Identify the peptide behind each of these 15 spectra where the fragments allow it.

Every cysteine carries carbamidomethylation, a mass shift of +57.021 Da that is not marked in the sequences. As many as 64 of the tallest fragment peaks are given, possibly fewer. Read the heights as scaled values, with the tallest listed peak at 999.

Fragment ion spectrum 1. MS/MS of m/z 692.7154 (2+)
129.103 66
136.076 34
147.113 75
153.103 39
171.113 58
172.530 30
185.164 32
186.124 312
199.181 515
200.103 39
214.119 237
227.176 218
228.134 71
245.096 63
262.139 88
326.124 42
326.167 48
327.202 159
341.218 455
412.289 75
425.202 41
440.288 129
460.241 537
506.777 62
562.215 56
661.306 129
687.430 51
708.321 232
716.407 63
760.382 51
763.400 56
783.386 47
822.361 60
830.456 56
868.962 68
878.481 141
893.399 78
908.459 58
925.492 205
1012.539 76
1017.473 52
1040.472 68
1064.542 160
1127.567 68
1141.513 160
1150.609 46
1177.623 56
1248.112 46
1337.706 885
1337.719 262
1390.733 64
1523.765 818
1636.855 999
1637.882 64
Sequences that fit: no confident match

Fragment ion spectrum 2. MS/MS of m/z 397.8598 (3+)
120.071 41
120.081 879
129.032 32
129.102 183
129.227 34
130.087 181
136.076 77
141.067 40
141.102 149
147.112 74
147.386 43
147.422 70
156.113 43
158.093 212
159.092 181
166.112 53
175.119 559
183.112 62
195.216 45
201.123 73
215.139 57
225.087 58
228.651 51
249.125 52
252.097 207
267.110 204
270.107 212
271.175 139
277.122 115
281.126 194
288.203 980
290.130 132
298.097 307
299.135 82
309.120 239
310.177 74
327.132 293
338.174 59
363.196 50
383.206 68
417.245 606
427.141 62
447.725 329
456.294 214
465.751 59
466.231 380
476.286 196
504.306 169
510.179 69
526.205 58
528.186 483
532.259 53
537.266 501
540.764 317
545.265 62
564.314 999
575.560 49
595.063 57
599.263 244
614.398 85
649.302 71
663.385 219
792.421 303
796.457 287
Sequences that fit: unassigned

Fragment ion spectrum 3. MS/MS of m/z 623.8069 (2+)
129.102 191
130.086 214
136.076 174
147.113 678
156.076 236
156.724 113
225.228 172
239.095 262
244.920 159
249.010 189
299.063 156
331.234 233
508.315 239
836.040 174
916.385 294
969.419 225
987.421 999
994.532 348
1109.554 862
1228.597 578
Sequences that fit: unknown

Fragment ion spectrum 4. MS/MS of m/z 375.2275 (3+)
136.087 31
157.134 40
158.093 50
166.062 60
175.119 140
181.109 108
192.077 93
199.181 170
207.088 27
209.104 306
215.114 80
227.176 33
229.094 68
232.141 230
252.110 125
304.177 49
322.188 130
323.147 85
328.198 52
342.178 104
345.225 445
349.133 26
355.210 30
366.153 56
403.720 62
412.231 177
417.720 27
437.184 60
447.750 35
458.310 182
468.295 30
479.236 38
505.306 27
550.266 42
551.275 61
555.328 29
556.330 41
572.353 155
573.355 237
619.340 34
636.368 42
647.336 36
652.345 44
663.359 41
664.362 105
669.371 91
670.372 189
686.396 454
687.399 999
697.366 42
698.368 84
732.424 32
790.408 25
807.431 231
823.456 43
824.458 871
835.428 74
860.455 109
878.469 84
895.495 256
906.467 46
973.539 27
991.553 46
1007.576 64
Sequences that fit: none found

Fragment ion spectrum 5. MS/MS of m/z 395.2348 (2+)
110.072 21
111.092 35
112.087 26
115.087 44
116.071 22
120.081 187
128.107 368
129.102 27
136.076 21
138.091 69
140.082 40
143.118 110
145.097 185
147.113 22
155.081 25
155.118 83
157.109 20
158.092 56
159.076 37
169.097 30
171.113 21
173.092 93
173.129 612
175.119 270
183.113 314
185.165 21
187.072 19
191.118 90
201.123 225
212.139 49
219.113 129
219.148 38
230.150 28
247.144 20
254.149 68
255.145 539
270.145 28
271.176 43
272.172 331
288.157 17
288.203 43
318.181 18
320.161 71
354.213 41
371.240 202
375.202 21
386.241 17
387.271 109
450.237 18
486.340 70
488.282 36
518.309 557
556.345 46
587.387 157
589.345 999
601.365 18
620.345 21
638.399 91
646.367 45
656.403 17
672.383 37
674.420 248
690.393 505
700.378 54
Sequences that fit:
1. VTAFVPR: very high
Explained intensity: 72%
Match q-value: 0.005
Order taken from the database: none
Assigned peaks:
y1+: 175.119
y2+: 272.172
y3+: 371.240
y4+: 518.309
y5+: 589.345
y6+: 690.393
b2+: 201.123
y1-H2O+: 157.109
y1-NH3+: 158.092
y2-NH3+: 255.145
y3-NH3+: 354.213
y6-H2O+: 672.383
b2-H2O+: 183.113
b3-H2O+: 254.149
a2+: 173.129
internal TA-CO: 145.097
internal TA-H2O: 155.081
internal TA: 173.092
internal AF-CO: 191.118
internal AF: 219.113
internal FV-CO: 219.148
internal FV: 247.144
internal AFV: 318.181
internal TAF: 320.161
immonium R-NH3: 112.087
immonium F: 120.081

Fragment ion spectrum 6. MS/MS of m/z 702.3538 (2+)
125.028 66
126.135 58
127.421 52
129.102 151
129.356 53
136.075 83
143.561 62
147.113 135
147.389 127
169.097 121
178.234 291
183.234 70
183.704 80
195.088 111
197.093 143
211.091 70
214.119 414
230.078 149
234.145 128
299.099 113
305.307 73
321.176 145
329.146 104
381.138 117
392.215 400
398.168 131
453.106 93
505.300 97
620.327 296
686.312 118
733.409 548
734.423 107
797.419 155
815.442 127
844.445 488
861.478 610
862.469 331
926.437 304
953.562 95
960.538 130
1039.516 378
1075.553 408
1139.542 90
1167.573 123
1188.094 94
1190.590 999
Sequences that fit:
1. VNDDKKTETPEK: moderate
Assigned peaks:
y1+: 147.113
y8+: 960.538
y10+: 1190.590
b2+: 214.119
b3+: 329.146
y1-H2O+: 129.102
b2-NH3+: 197.093

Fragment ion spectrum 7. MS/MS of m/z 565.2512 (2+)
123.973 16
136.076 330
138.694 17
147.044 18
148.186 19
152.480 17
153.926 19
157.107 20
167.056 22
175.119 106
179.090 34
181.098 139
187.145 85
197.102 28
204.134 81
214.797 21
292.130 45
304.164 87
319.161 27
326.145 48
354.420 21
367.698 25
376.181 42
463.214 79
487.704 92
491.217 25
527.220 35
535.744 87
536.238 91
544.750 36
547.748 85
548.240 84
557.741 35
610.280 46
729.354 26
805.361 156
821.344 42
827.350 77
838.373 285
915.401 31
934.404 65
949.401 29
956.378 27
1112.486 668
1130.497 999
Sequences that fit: not identified

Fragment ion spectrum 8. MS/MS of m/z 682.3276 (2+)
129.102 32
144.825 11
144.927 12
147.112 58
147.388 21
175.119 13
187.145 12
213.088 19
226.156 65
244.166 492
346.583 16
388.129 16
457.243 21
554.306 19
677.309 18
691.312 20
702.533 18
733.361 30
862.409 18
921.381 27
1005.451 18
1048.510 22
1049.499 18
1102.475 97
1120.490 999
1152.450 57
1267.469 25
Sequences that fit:
1. EEEFRNSLDPK: high
Explained intensity: 84%
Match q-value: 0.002
Order taken from the database: F4-R5, N6-L8
Assigned peaks:
y1+: 147.112
y2+: 244.166
b3+: 388.129
b5+: 691.312
b8+: 1005.451
b9+: 1120.490
y1-H2O+: 129.102
y2-H2O+: 226.156
b9-H2O+: 1102.475
internal DP: 213.088

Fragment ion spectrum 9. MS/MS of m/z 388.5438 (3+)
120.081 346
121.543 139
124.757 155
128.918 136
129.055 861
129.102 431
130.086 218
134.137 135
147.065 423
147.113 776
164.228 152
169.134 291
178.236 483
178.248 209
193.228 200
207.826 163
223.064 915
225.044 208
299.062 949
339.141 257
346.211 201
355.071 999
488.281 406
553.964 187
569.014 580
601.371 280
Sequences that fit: no reliable match

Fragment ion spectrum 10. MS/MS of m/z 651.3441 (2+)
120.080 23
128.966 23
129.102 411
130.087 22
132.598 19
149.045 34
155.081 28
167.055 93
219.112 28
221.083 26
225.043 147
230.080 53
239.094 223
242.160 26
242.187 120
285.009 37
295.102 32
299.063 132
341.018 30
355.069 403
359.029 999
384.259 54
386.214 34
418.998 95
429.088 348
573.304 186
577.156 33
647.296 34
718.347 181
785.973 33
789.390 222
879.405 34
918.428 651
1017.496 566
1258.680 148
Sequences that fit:
1. KLDNLNQNQSK: low
Assigned peaks:
y6+: 718.347
b2+: 242.187
y1-H2O+: 129.102
y1-NH3+: 130.087

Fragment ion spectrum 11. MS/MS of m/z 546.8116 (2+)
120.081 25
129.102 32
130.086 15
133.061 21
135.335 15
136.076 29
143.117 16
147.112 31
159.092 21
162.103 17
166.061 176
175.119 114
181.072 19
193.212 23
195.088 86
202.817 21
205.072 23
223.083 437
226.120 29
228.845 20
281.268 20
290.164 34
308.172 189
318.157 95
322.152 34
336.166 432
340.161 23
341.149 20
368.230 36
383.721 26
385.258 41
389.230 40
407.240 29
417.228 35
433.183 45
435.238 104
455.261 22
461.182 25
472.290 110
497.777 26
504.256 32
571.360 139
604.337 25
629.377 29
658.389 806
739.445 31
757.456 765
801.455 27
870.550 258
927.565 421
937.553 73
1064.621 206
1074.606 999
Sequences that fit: no peptide assigned

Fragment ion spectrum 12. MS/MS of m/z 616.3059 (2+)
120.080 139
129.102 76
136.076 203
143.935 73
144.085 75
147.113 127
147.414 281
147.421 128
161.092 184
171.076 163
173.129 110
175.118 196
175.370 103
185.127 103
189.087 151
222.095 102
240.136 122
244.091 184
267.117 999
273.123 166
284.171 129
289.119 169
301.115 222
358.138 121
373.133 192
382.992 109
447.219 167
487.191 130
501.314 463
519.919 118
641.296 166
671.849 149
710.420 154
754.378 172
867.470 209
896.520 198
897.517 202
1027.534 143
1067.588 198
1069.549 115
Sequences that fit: no peptide assigned

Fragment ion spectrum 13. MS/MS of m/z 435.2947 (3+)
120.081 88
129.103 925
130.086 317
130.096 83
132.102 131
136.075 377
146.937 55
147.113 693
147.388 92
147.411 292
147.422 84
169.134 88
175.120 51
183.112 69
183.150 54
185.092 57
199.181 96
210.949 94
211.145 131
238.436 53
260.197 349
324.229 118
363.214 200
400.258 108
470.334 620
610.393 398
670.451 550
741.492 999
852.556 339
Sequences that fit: unidentified

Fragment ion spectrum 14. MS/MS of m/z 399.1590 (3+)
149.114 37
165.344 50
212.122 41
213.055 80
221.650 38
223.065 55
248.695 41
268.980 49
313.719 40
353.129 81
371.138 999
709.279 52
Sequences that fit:
1. M[+15.9949]PCWNDSNR: very low
Assigned peaks: none made

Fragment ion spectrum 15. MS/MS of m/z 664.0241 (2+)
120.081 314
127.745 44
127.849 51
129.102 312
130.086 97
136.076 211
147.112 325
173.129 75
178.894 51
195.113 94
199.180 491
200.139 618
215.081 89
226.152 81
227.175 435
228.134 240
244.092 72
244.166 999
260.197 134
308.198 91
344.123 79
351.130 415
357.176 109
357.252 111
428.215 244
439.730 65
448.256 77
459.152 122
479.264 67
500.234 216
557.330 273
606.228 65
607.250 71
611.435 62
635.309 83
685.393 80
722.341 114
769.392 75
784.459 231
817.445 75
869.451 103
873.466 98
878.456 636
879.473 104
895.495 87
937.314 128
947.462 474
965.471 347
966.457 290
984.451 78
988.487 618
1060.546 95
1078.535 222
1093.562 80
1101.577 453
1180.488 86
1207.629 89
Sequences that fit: no reliable match

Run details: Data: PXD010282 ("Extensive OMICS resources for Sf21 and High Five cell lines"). Organisms in this study: Spodoptera frugiperda and Trichoplusia ni. Digested with trypsin. Where isotope peaks gave a fragment's charge, it was converted to its singly charged m/z.